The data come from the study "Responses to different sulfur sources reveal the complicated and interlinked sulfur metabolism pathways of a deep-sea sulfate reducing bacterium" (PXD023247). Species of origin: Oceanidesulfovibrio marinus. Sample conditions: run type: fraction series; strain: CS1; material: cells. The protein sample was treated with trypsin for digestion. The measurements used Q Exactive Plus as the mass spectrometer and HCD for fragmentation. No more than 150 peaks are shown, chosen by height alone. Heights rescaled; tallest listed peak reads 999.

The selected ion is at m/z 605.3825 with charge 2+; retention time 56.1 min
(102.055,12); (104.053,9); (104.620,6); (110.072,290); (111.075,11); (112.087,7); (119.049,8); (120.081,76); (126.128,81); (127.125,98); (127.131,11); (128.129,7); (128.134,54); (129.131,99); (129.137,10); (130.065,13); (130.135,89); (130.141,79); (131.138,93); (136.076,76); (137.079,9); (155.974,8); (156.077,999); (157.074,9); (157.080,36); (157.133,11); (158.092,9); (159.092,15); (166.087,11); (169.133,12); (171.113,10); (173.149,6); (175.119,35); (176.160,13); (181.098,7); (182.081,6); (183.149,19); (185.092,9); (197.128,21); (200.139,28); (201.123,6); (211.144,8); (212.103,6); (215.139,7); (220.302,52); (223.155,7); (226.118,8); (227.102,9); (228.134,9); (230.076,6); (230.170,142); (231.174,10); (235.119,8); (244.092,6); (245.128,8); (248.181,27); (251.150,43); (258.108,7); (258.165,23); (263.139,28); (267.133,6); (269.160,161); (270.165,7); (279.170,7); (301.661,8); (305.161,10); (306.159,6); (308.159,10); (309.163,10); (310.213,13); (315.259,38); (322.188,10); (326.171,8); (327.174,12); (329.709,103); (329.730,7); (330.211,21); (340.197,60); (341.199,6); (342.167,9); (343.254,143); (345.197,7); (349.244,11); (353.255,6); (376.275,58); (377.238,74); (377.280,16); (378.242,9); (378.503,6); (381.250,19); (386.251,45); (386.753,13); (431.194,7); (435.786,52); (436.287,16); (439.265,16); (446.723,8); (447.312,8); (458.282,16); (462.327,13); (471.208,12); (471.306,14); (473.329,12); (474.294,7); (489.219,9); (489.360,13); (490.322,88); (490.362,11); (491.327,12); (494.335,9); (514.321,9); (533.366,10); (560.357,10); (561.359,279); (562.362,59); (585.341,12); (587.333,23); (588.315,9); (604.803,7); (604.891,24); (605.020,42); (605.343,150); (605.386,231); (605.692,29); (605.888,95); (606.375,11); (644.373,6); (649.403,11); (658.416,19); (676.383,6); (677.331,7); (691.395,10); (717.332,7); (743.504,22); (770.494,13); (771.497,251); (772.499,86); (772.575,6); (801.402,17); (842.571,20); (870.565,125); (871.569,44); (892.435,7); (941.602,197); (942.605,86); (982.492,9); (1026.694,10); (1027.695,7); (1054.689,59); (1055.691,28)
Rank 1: (tmt)-FLAPLVALH, very strong, 99%
PTMs: a TMT 6/10/11-plex tag on the N-terminus
Calculated mass: 1208.7484 Da
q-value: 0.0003
Species: Oceanidesulfovibrio marinus
Peptide ends: one end was not made by the enzyme
Order not fixed by the main ion series: none
Annotated peaks: 110.072 [Imm-H] | 111.075 [Imm-H 13C] | 120.081 [Imm-F] | 126.128 [tag reporter] | 127.125 [tag reporter] | 127.131 [tag reporter] | 128.129 [tag reporter] | 128.134 [tag reporter] | 129.131 [tag reporter] | 129.137 [tag reporter] | 130.135 [tag reporter] | 130.141 [tag reporter] | 131.138 [tag reporter] | 156.077 [y1+] | 157.080 [y1+ 13C] | 171.113 [VA internal] | 183.149 [PL-CO internal] | 211.144 [PL internal] | 230.170 [tag ion] | 231.174 [tag ion 13C] | 251.150 [y2-H2O+] | 269.160 [y2+] | 270.165 [y2+ 13C] | 310.213 [PLV internal] | 322.188 [y3-H2O+] | 340.197 [y3+] | 341.199 [y3+ 13C] | 349.244 [a1+] | 377.238 [b1+] | 378.242 [b1+ 13C] | 381.250 [APLV internal] | 439.265 [y4+] | 462.327 [a2+] | 490.322 [b2+] | 491.327 [b2+ 13C] | 494.335 [PLVAL internal] | 533.366 [a3+] | 561.359 [b3+] | 562.362 [b3+ 13C] | 649.403 [y6+] | 658.416 [b4+] | 743.504 [a5+] | 771.497 [b5+] | 772.499 [b5+ 13C] | 842.571 [a6+] | 870.565 [b6+] | 871.569 [b6+ 13C] | 941.602 [b7+] | 942.605 [b7+ 13C] | 1026.694 [a8+] | 1027.695 [a8+ 13C] | 1054.689 [b8+] | 1055.691 [b8+ 13C]